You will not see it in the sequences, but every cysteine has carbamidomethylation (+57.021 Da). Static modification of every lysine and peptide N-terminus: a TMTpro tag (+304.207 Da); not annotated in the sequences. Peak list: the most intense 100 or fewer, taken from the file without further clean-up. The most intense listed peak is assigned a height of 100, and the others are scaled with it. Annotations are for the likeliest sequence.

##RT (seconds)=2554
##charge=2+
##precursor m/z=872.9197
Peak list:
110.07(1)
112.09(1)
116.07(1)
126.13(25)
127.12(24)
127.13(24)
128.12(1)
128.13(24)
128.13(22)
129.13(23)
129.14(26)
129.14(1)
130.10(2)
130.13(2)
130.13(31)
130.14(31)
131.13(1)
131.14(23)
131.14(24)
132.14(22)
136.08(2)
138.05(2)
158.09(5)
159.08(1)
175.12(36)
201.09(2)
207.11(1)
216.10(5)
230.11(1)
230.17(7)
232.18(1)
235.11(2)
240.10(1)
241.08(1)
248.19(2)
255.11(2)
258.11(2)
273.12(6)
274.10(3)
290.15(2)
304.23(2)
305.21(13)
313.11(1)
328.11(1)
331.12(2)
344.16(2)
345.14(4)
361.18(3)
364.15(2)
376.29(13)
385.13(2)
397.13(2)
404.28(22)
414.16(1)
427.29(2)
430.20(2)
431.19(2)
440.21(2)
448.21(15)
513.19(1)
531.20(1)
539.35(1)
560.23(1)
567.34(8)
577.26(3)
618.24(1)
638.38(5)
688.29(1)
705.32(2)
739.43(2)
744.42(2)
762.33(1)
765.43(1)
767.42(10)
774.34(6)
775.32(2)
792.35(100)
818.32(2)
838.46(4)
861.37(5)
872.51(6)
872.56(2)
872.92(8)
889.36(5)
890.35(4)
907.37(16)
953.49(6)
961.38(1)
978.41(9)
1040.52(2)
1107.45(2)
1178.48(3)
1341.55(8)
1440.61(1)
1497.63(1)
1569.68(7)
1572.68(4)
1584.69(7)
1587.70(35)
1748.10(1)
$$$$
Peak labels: y(1) at 175.12, y(2) at 290.15, y(3) at 361.18, y(4) at 448.21, y(5) at 577.26, y(6) at 705.32, y(7) at 792.35, y(8) at 907.37, y(9) at 978.41, y(10) at 1107.45, y(11) at 1178.48, y(12) at 1341.55, b(1) at 404.28, b(2) at 567.34, b(3) at 638.38, b(4) at 767.42, b(5) at 838.46, b(6) at 953.49, b(7) at 1040.52, y(1)-NH3 at 158.09, y(2)-NH3 at 273.12, y(3)-NH3 at 344.16, y(4)-H2O at 430.20, y(4)-NH3 at 431.19, y(5)-NH3 at 560.23, y(6)-NH3 at 688.29, y(7)-H2O at 774.34, y(7)-NH3 at 775.32, y(8)-H2O at 889.36, y(8)-NH3 at 890.35, y(9)-NH3 at 961.38, a(1) at 376.29, a(2) at 539.35, a(4) at 739.43, parent^2 at 872.92, internal SA at 159.08, internal AE at 201.09, internal YA-CO at 207.11, internal SQ at 216.10, internal QE-CO at 230.11, internal YA at 235.11, internal QE-H2O at 240.10, internal QE at 258.11, internal AN[Deamidated]S at 274.10, internal N[Deamidated]SQ-H2O at 313.11, internal N[Deamidated]SQ at 331.12, internal SQE at 345.14, internal YAE at 364.15, immonium R-NH3 at 112.09, immonium Y at 136.08, intact tag at 305.21, reporter at 126.13, reporter at 127.12, reporter at 127.13, reporter at 128.12, reporter at 128.13, reporter at 128.13, reporter at 129.13, reporter at 129.14, reporter at 129.14, reporter at 130.13, reporter at 130.13, reporter at 130.14, reporter at 131.13, reporter at 131.14, reporter at 131.14, reporter at 132.14
Peptide call: VYAEAN[Deamidated]SQESADR
Confidence: secure, 99%
Runners-up: none found
Chemical formula: C66[13C]7H114N18[15N]2O29
Calculated monoisotopic mass: 1743.8236 Da
Precursor error: +0.7 ppm
Explained intensity: 86%
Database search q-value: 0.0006
Species: Mus musculus

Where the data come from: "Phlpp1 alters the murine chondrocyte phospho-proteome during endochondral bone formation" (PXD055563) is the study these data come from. Sampled organism(s): Mus musculus. Experimental condition: material: chondrocytes; extract: total protein (unenriched); fraction: 11. Proteins were digested with trypsin. Data acquired on Orbitrap Fusion Lumos.